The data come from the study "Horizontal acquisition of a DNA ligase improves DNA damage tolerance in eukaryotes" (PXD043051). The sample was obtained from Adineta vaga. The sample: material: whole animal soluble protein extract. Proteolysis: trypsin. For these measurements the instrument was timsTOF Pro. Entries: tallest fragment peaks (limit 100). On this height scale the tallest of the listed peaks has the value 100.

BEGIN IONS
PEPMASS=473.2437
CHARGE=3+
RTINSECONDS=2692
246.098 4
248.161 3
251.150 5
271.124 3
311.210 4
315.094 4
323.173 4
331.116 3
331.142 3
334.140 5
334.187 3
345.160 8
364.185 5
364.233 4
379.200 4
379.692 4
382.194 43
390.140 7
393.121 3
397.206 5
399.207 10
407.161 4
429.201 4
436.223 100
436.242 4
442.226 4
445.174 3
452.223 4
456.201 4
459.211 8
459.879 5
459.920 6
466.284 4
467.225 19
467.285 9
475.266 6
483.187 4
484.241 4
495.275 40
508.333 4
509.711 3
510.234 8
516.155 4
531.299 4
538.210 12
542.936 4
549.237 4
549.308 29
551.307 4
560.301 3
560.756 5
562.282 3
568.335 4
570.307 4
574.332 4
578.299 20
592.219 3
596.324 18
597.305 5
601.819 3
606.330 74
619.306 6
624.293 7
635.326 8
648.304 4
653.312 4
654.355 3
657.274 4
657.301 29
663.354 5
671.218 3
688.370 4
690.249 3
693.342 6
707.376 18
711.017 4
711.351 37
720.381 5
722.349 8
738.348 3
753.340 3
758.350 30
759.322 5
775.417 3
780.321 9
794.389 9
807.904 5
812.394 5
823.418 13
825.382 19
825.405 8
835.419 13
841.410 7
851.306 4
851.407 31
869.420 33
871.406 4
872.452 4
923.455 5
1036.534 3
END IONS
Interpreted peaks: y2 = 248.16 | int. IH = 251.15 | int. IHI = 364.23 | y3 = 379.20 | b3 = 382.19 | y4 = 436.22 | int. HITD = 467.23 | b4 = 495.28 | y5-H2O = 531.30 | y5 = 549.31 | y11-H2O^2 = 578.30 | b5 = 596.32 | y6 = 606.33 | y12-NH3^2 = 635.33 | b6-H2O = 693.34 | y7 = 707.38 | b6 = 711.35 | b7-H2O = 794.39 | b7 = 812.39 | b8-H2O = 851.41 | b8 = 869.42 | y9 = 923.46 | y10 = 1036.53
Best candidate: MIHITDTGIGMTK
Match confidence: possible, 50%
Other candidates: MLHITDTGIGMTK, possible, 50%
Leucine and isoleucine cannot be told apart here.
Measured neutral mass: 1416.709 Da